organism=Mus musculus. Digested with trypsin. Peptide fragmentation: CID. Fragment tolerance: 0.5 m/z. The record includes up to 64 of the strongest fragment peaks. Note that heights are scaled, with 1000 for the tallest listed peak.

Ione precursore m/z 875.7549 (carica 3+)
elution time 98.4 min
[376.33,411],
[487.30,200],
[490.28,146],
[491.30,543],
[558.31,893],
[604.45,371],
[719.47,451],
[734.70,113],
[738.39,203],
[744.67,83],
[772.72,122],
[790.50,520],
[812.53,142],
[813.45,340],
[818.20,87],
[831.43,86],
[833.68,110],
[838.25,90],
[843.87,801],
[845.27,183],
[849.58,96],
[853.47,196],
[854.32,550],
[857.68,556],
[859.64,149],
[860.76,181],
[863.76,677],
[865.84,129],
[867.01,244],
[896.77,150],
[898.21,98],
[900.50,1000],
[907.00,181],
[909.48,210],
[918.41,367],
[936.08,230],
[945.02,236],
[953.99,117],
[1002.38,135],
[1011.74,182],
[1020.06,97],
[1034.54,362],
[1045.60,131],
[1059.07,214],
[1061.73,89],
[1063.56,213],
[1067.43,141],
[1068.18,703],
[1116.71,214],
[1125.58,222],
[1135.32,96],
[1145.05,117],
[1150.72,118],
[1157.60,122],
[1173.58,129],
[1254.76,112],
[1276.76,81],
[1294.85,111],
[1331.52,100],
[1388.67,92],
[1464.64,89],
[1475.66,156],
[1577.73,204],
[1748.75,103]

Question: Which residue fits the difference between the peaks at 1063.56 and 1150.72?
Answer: Peak-to-peak difference 87.16; matches serine (S), residue mass 87.03.

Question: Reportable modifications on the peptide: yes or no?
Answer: Yes. Mods: a TMT 6/10/11-plex tag on the N-terminus, carbamidomethylation on C9 and a TMT 6/10/11-plex tag on K21.

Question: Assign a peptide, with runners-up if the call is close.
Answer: (tmt)-EQAPGTSPC(cam)SSGSSWSADLDK(tmt) [secure, 99%]

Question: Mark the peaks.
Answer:
m/z 376.33: y1
m/z 491.30: y2
m/z 604.45: y3
m/z 719.47: y4
m/z 790.50: y5
m/z 1063.56: y7
m/z 1150.72: y8
m/z 734.70: y12^2
m/z 863.76: y14^2
m/z 907.00: y15^2
m/z 1034.54: y18^2
m/z 487.30: b2
m/z 558.31: b3
m/z 813.45: b6
m/z 900.50: b7
m/z 1157.60: b9
m/z 1331.52: b11
m/z 1388.67: b12
m/z 1475.66: b13
m/z 738.39: b13^2
m/z 1748.75: b15
m/z 918.41: b16^2
m/z 953.99: b17^2
m/z 1011.74: b18^2
m/z 1068.18: b19^2
m/z 1045.60: y7-18
m/z 909.48: b16-18^2
m/z 945.02: b17-18^2
m/z 1059.07: b19-18^2
m/z 1116.71: b20-18^2

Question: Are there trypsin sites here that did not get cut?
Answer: No, none.